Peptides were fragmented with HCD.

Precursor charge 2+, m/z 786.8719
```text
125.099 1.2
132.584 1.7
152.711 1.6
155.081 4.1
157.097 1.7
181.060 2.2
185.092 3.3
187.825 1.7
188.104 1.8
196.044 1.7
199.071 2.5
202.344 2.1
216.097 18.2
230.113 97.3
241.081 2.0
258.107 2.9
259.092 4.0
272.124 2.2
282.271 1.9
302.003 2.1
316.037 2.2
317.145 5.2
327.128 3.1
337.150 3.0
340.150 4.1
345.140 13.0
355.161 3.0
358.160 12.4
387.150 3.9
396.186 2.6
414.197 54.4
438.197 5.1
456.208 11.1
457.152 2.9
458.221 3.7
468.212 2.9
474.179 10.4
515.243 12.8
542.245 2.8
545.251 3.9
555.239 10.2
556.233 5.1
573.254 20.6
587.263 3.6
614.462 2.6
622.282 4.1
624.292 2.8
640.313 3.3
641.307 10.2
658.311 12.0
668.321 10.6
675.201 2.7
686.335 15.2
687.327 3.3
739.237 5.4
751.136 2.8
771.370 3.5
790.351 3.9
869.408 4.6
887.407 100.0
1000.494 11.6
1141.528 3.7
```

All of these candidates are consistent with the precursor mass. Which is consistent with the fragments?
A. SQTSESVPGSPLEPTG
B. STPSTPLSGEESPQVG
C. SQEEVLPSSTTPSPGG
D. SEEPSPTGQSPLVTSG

The answer is C, SQEEVLPSSTTPSPGG. The number of matched b and y ions is 2 for A, 0 for B, 12 for C and 0 for D.

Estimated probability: 99%
Peak labels: 887.407 is y10, 230.113 is y3, 414.197 is y5, 573.254 is b5, 216.097 is b2, 686.335 is b6, 345.140 is b3, 515.243 is y6, 358.160 is internal EEV, 1000.494 is y11, 668.321 is b6-H2O, 474.179 is b4, 555.239 is b5-H2O, 317.145 is y4, 869.408 is y10-H2O, 340.150 is internal EEV-H2O, 155.081 is internal PG, 259.092 is internal EE, 387.150 is internal QEE, 545.251 is a5, 790.351 is y9, 1141.528 is b11-H2O, 185.092 is internal PS, 327.128 is b3-H2O, 258.107 is internal QE, 457.152 is b4-NH3, 396.186 is y5-H2O, 199.071 is b2-NH3, 272.124 is internal PSS, 241.081 is internal EE-H2O, 188.104 is a2, 157.097 is internal PS-CO